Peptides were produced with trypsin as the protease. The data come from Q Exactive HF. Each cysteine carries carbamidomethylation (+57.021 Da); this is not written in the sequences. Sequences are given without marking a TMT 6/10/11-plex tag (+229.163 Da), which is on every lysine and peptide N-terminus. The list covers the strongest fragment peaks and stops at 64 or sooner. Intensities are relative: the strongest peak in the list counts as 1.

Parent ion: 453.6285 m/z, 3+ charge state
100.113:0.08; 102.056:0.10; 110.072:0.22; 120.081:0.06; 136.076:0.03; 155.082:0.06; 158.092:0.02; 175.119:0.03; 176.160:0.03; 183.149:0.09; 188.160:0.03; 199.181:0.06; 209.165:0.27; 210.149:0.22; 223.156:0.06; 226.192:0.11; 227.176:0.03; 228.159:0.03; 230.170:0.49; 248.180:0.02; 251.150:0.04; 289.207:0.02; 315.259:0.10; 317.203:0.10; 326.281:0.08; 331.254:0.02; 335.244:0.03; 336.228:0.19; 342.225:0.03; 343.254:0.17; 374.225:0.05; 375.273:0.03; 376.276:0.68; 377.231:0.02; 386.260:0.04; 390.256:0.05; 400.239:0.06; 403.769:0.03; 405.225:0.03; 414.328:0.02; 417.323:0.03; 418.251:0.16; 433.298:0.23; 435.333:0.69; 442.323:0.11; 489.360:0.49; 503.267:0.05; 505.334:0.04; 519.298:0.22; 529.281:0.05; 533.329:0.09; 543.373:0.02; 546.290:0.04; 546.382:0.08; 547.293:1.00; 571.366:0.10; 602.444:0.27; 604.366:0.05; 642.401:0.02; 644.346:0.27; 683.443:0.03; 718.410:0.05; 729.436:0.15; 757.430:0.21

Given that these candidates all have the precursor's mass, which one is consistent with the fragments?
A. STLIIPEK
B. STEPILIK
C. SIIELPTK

Answer: B (STEPILIK).

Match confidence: 99%
Ion assignments: 102.056 -> immonium E; 199.181 -> internal IL-CO; 227.176 -> internal IL; 230.170 -> whole tag; 289.207 -> a1; 317.203 -> b1; 376.276 -> y1; 390.256 -> a2; 400.239 -> b2-H2O; 418.251 -> b2; 489.360 -> y2; 519.298 -> a3; 529.281 -> b3-H2O; 547.293 -> b3; 602.444 -> y3; 644.346 -> b4; 729.436 -> a5; 757.430 -> b5